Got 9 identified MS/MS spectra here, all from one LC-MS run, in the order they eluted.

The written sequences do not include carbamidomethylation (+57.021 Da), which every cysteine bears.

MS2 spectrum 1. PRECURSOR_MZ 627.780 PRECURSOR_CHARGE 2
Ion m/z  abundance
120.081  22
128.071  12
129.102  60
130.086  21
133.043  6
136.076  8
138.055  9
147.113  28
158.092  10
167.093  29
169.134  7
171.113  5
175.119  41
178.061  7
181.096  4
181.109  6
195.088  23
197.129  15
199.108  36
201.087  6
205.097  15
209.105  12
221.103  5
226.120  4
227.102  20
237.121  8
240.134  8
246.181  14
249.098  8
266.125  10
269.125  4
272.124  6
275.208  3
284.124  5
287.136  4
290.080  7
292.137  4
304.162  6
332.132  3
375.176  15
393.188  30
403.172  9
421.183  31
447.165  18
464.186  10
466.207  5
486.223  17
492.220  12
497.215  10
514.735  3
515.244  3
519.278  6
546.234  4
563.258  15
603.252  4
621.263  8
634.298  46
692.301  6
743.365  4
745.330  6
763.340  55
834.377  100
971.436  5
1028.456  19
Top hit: [Delta:H(2)C(2)]-EAGHAEAVCER (prob. 0.90)
Taxon: Treponema denticola; Residues the ladder does not order: E1-A2, V8-C9
Fragment annotation:
y1: 175.119
y2: 304.162
y4: 563.258
y5: 634.298
y6: 763.340
y7: 834.377
y8: 971.436
y8(2+): 486.223
y9: 1028.456
y9(2+): 514.735
b2: 227.102
b3: 284.124
b4: 421.183
b5: 492.220
b6: 621.263
b7: 692.301
y1-NH3: 158.092
y2-NH3: 287.136
y3-NH3: 447.165
y4-NH3: 546.234
y6-H2O: 745.330
b4-H2O: 403.172
b6-H2O: 603.252
a1: 128.071
a2: 199.108
a4: 393.188
int(GH-CO): 167.093
int(AV): 171.113
int(HA-CO): 181.109
int(GH): 195.088
int(AE): 201.087
int(HA): 209.105
int(AGH): 266.125
int(AEA): 272.124
int(CE): 290.080
imm(C(cam)): 133.043

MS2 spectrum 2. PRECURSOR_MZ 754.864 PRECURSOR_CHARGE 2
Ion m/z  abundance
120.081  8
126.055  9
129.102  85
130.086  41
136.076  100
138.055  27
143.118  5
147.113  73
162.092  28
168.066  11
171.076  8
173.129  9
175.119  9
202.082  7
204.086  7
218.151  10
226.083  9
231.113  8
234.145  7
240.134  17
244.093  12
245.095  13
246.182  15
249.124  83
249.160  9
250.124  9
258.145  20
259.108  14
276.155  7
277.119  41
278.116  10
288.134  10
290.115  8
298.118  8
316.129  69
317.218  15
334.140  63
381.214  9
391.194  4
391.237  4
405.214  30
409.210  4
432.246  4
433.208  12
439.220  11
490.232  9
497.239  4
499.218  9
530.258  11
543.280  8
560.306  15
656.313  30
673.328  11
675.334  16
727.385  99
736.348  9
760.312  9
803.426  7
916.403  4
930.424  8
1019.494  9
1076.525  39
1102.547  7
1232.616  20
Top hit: [Delta:H(2)C(2)]-YSGVGSEKDQDAVK (prob. 0.85)
Taxon: Treponema denticola; Residues the ladder does not order: Y1-S2, S6-E7
Fragment annotation:
y1: 147.113
y2: 246.182
y3: 317.218
y4: 432.246
y5: 560.306
y6: 675.334
y7: 803.426
y9: 1019.494
y10: 1076.525
y12: 1232.616
b2: 277.119
b3: 334.140
b4: 433.208
b5: 490.232
y1-H2O: 129.102
y1-NH3: 130.086
y5-NH3: 543.280
y10-NH3(2+): 530.258
b2-H2O: 259.108
b3-H2O: 316.129
a1: 162.092
a2: 249.124
a4: 405.214
int(EK-H2O): 240.134
int(DQ): 244.093
int(EK): 258.145
imm(Y): 136.076

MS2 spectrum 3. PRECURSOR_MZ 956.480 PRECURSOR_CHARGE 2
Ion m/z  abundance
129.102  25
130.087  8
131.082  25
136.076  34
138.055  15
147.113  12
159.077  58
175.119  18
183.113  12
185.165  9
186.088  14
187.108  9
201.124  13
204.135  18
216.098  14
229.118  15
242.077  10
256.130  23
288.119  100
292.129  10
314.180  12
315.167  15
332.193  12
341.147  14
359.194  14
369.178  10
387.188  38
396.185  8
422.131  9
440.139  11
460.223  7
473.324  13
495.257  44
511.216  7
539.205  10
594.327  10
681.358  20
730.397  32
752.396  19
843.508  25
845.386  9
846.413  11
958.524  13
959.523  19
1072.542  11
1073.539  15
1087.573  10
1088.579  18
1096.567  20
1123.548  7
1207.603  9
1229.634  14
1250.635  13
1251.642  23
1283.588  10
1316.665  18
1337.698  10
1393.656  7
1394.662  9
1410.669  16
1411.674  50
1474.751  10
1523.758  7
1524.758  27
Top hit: SAEVICYEDLGAEAVRK via the M+2 peak (prob. 0.90)
Taxon: Treponema denticola; Residues the ladder does not order: S1-A2, L10-E13, A14-R16
Fragment annotation:
y1: 147.113
y4: 473.324
y8: 843.508
y9: 958.524
y10: 1087.573
y11: 1250.635
y12: 1410.669
y13: 1523.758
b2: 159.077
b3: 288.119
b4: 387.188
y1-H2O: 129.102
y1-NH3: 130.087
y12-NH3: 1393.656
b4-H2O: 369.178
a2: 131.082
a4: 359.194
imm(Y): 136.076
y9 13C: 959.523
y10 13C: 1088.579
y11 13C: 1251.642
y12-NH3 13C: 1394.662
y12 13C: 1411.674
y13 13C: 1524.758

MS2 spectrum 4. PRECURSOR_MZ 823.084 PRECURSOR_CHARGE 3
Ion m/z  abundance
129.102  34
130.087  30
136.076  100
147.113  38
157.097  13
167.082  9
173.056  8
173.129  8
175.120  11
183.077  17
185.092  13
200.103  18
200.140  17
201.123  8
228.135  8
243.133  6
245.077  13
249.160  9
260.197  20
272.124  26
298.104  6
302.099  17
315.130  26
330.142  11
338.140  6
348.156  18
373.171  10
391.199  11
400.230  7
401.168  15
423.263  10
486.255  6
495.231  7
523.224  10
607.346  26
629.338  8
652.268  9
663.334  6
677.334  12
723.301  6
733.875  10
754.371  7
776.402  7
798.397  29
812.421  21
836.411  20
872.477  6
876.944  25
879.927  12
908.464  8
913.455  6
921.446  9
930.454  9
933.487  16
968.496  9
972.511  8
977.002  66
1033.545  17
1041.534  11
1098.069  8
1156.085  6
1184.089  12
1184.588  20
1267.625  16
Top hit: AQDAHEAIRPTYIEYTPSYLK via the M+1 peak (prob. 0.99)
Taxon: Treponema denticola; Residues the ladder does not order: A1-Q2, A4-H5, I8-Y12, P17-S18
Fragment annotation:
y1: 147.113
y2: 260.197
y3: 423.263
y5: 607.346
y14(2+): 872.477
y16(2+): 972.511
b2: 200.103
b3: 315.130
b5: 523.224
b6: 652.268
b7: 723.301
b12(2+): 677.334
b13(2+): 733.875
b14(2+): 798.397
b15(2+): 879.927
b16(2+): 930.454
y1-H2O: 129.102
y1-NH3: 130.087
b2-NH3: 183.077
b3-NH3: 298.104
b16-H2O(2+): 921.446
a5: 495.231
int(PS-CO): 157.097
int(PS-H2O): 167.082
int(PS): 185.092
int(IE): 243.133
int(PSY): 348.156
imm(Y): 136.076

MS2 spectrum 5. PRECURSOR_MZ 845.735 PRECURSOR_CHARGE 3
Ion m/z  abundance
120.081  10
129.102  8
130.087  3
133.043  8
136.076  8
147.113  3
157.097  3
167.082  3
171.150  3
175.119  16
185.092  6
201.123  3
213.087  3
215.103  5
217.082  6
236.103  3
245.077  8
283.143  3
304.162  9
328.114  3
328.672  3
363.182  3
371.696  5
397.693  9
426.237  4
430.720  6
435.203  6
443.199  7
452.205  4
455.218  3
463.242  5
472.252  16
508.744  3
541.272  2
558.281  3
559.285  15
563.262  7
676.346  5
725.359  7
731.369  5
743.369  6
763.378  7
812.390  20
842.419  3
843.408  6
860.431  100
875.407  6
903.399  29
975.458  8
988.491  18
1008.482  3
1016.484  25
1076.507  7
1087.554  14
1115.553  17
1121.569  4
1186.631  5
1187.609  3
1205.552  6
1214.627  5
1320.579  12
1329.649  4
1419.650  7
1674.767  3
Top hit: RLSDSPSCIVVDETDPSLQMER via the M+1 peak (prob. 0.99)
Taxon: Treponema denticola; Residues the ladder does not order: R1-D4
Fragment annotation:
y1: 175.119
y2: 304.162
y3: 435.203
y4: 563.262
y5: 676.346
y6: 763.378
y7: 860.431
y7(2+): 430.720
y8: 975.458
y9: 1076.507
y10: 1205.552
y11: 1320.579
y12: 1419.650
b4: 472.252
b5: 559.285
b6(2+): 328.672
b7: 743.369
b8: 903.399
b8(2+): 452.205
b9: 1016.484
b9(2+): 508.744
b10: 1115.553
b10(2+): 558.281
b11: 1214.627
b12: 1329.649
b15: 1674.767
y7-H2O: 842.419
y7-NH3: 843.408
b5-H2O: 541.272
b7-H2O: 725.359
b7-H2O(2+): 363.182
b8-H2O(2+): 443.199
a8: 875.407
a9: 988.491
a10: 1087.554
a11: 1186.631
int(SP-CO): 157.097
int(SP-H2O): 167.082
int(SP): 185.092
int(LS): 201.123
int(DP): 213.087
int(VD): 215.103
int(TD): 217.082
int(DE): 245.077
int(PSLQ): 426.237
imm(C(cam)): 133.043

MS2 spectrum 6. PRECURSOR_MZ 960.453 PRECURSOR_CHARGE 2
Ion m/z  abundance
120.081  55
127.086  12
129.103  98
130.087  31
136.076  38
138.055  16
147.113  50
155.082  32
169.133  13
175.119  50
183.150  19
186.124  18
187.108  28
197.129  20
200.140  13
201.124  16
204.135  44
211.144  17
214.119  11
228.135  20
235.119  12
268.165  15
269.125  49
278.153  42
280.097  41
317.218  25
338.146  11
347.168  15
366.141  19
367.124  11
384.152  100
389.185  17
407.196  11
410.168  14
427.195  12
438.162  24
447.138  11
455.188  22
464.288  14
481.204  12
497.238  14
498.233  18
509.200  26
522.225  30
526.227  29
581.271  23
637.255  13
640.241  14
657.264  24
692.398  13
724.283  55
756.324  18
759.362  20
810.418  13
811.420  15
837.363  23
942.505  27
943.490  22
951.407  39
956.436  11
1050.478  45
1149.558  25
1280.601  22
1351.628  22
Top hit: IPGNDAAMVVNISDDEMK via the M+1 peak (prob. 0.99)
Taxon: Treponema denticola; Residues the ladder does not order: I1-P2, N4-D5
Fragment annotation:
y1: 147.113
y2: 278.153
y3: 407.196
y4: 522.225
y5: 637.255
y6: 724.283
y7: 837.363
y8: 951.407
y9: 1050.478
y10: 1149.558
y11: 1280.601
y12: 1351.628
b2: 211.144
b3: 268.165
b5: 497.238
y1-H2O: 129.103
y1-NH3: 130.087
y3-H2O: 389.185
a2: 183.150
int(PGN): 269.125
int(PGND): 384.152
int(SDDE): 447.138
int(PGNDA): 455.188
int(PGNDAA): 526.227

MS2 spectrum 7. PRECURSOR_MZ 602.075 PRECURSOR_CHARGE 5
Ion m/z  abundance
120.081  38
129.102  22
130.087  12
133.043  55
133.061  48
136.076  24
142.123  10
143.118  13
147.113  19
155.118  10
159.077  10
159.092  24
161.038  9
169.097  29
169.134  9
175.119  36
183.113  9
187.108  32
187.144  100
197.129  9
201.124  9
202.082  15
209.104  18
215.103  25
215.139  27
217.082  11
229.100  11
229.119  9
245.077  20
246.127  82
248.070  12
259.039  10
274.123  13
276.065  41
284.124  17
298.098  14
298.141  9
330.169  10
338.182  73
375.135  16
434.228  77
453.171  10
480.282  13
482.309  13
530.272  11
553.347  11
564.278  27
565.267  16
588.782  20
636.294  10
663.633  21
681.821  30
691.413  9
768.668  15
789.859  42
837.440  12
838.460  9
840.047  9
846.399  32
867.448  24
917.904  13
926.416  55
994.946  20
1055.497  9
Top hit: VDCLTIDEAHCISEWGHDFRPEYR via the M+1 peak (prob. 0.99)
Taxon: Treponema denticola; Residues the ladder does not order: V1-D2, T5-I6, D7-A9, S13-E14, G16-D18, F19-R20, P21-E22
Fragment annotation:
y1: 175.119
y2: 338.182
y4: 564.278
y6: 867.448
y6(2+): 434.228
y9(2+): 588.782
y10(2+): 681.821
y12(2+): 789.859
y13(2+): 846.399
y14(2+): 926.416
y15(2+): 994.946
y15(3+): 663.633
y18(3+): 768.668
y20(3+): 840.047
b2: 215.103
b3: 375.135
y14-NH3(2+): 917.904
a2: 187.108
int(IS-H2O): 183.113
int(LT-CO): 187.144
int(LT-H2O): 197.129
int(IS): 201.124
int(AH): 209.104
int(LT): 215.139
int(SE): 217.082
int(ID): 229.119
int(DE): 245.077
int(CL-CO): 246.127
int(DC-CO): 248.070
int(CL): 274.123
int(DC): 276.065
int(HC): 298.098
int(TID): 330.169
int(DEAH): 453.171
int(FRPE): 530.272
imm(F): 120.081
imm(C(cam)): 133.043
imm(Y): 136.076
imm(W): 159.092

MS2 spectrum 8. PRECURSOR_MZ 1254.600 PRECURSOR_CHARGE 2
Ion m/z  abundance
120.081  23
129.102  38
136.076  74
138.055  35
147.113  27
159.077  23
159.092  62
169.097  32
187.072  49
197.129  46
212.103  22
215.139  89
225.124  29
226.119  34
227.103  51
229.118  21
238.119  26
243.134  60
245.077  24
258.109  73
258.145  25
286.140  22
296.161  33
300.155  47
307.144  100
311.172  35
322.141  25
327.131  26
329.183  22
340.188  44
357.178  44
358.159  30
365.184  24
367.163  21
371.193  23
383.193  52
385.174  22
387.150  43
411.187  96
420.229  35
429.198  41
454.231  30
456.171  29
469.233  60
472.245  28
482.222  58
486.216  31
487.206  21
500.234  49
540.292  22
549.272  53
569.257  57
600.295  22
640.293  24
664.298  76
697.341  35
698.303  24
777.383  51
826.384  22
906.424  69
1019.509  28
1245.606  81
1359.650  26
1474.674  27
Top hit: EIADAVSAYIDNPEIEIDELCK via the M+1 peak (prob. 0.99)
Taxon: Treponema denticola; Residues the ladder does not order: E1-I2, A3-D4, V6-I10, D11-N12
Fragment annotation:
y1: 147.113
y2: 307.144
y3: 420.229
y4: 549.272
y5: 664.298
y6: 777.383
y7: 906.424
y8: 1019.509
y10: 1245.606
y12: 1474.674
b2: 243.134
b4: 429.198
b5: 500.234
b13: 1359.650
y1-H2O: 129.102
b2-H2O: 225.124
b3-H2O: 296.161
b4-H2O: 411.187
b5-H2O: 482.222
a2: 215.139
int(SA): 159.077
int(AD): 187.072
int(NP): 212.103
int(PE): 227.103
int(ID): 229.118
int(DE): 245.077
int(ADA): 258.109
int(AVS): 258.145
int(DAV): 286.140
int(IAD): 300.155
int(SAY): 322.141
int(DNP): 327.131
int(AVSA): 329.183
int(PEI): 340.188
int(ADAV): 357.178
int(EID): 358.159
int(IADA): 371.193
int(NPEI): 454.231
int(DNPE): 456.171
int(PEIE): 469.233
int(EIDE): 487.206
int(PEIEID): 697.341
imm(Y): 136.076

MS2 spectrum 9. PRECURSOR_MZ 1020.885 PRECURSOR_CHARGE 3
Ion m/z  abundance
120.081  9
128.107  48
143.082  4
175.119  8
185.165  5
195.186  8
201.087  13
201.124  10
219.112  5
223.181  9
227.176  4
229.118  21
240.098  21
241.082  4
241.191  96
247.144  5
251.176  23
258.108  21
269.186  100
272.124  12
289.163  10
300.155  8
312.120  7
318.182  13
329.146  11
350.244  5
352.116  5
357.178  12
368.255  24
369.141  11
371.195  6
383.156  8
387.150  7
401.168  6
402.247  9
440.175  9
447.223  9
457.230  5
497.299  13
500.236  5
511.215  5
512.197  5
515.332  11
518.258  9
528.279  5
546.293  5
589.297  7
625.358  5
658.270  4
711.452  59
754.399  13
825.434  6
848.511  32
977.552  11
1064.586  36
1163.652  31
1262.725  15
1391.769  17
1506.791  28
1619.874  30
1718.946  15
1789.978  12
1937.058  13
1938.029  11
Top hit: [Acetyl]-LLVEQEAAEVFAVLDEVVSEHPVLLNR (prob. 0.90)
Taxon: Treponema denticola; Residues the ladder does not order: L1-L2, A8-V10, P22-V23
Fragment annotation:
y1: 175.119
y2: 289.163
y3: 402.247
y4: 515.332
y6: 711.452
y7: 848.511
y8: 977.552
y9: 1064.586
y10: 1163.652
y11: 1262.725
y12: 1391.769
y13: 1506.791
y14: 1619.874
y15: 1718.946
y16: 1789.978
y17: 1937.058
b2: 269.186
b3: 368.255
b4: 497.299
b5: 625.358
b6: 754.399
b7: 825.434
b2-H2O: 251.176
b3-H2O: 350.244
a1: 128.107
a2: 241.191
int(AA): 143.082
int(EA): 201.087
int(VE-CO): 201.124
int(FA): 219.112
int(LL): 227.176
int(VE): 229.118
int(EQ-H2O): 240.098
int(VF): 247.144
int(EQ): 258.108
int(EAA): 272.124
int(AEV): 300.155
int(VFA): 318.182
int(QEA): 329.146
int(VEQ): 357.178
int(EQE-H2O): 369.141
int(AAEV): 371.195
int(EQE): 387.150
int(EAAE): 401.168
int(AEVF): 447.223
int(VLDE): 457.230
imm(F): 120.081

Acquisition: The sample originates from Treponema denticola ATCC 35405. Sample details: strain: ATCC 35405. The digesting enzyme was trypsin. The peptide ions were fragmented by HCD; the mass spectrometer was Q Exactive.